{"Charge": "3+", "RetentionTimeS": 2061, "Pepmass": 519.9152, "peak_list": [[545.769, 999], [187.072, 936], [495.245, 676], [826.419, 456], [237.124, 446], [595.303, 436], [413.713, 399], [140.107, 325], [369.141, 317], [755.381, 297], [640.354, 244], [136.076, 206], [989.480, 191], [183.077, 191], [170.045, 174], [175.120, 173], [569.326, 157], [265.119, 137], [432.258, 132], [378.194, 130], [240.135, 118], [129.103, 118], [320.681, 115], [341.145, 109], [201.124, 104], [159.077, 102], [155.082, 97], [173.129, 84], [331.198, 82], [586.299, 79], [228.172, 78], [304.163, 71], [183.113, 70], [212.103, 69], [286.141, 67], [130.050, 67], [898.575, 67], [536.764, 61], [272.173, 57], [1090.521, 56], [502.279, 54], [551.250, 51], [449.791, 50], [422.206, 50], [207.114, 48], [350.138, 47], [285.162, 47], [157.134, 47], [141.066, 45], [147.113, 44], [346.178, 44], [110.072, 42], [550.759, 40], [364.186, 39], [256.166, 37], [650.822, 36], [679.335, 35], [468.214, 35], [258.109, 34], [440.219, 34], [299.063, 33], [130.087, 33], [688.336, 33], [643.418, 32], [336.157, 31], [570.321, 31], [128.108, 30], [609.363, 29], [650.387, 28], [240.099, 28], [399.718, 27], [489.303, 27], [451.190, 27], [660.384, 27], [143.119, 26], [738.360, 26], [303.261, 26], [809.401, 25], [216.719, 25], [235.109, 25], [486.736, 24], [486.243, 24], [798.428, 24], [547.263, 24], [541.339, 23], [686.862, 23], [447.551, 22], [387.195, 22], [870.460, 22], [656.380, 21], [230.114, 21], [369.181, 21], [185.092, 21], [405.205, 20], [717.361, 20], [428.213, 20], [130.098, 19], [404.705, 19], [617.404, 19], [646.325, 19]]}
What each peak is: 545.769 is y9++ | 187.072 is int. GE | 495.245 is y8++ | 826.419 is y7 | 237.124 is int. TY-CO | 595.303 is y10++ | 413.713 is y7++ | 369.141 is b4 | 755.381 is y6 | 640.354 is y5 | 136.076 is immonium Y | 989.480 is y8 | 183.077 is b2 | 175.120 is y1 | 265.119 is int. TY | 432.258 is y3 | 378.194 is y6++ | 320.681 is y5++ | 341.145 is a4 | 201.124 is int. VT | 159.077 is int. GE-CO | 155.082 is a2 | 173.129 is int. VT-CO | 586.299 is y10-H2O++ | 304.163 is y2 | 183.113 is int. VT-H2O | 212.103 is a3 | 286.141 is int. GEV | 536.764 is y9-H2O++ | 551.250 is b6-H2O | 207.114 is int. YA-CO | 350.138 is int. YAD | 285.162 is y4++ | 346.178 is int. VTY-H2O | 110.072 is immonium H | 364.186 is int. VTY | 650.822 is y11-H2O++ | 679.335 is y12-H2O++ | 468.214 is b5 | 258.109 is int. AGE | 440.219 is a5 | 688.336 is y12++ | 336.157 is int. TYA | 240.099 is b3 | 738.360 is y6-NH3 | 235.109 is int. YA | 486.736 is y8-NH3++ | 486.243 is y8-H2O++ | 404.705 is y7-H2O++
Candidate peptides:
1) (-17.03)-QAGEVTYADAHKER (0.99)
PTMs: cyclisation to pyroglutamate on the N-terminus | Elemental formula: C66H100N20O24 | Precursor mass error: +1.2 ppm | Share of listed intensity explained: 77% | Bond coverage: 12 of 13 | Species: Homo sapiens | Precursor neutral mass: 1556.724 Da

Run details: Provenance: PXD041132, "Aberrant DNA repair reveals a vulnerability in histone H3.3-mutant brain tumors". Sample: Homo sapiens. The sample: strain: U2OS; material: cells (histone gel bands from total extract). Digestion: trypsin. Instrument: Q Exactive HF (fragmentation by HCD).